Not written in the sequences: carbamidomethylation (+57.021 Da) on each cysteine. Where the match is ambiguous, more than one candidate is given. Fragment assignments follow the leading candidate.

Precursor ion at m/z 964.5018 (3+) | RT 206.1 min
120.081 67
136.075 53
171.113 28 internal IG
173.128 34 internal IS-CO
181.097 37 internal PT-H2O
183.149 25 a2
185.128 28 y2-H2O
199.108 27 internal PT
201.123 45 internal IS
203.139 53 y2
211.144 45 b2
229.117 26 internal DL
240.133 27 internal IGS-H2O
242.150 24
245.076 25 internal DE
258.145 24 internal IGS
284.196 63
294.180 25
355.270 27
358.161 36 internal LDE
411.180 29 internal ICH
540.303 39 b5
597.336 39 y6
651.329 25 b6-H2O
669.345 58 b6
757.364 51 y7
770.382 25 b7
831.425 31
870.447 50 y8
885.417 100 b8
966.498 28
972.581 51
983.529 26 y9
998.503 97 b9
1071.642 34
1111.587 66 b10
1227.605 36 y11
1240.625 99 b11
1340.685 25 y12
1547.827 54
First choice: PLISEETDLIEPTLLDELICHIGSLA (99%)
PTMs: only the fixed ones
Molecular formula: C128H211N29O44S
Intensity explained: 73%
Source protein: AP-2 complex subunit beta (AP2B1, P63010)
Residues: 546-571
Organism: Homo sapiens
Measured neutral mass: 2890.484 Da

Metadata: Species sampled: Homo sapiens. Sample details: material: cells. Which fragmentation method? HCD.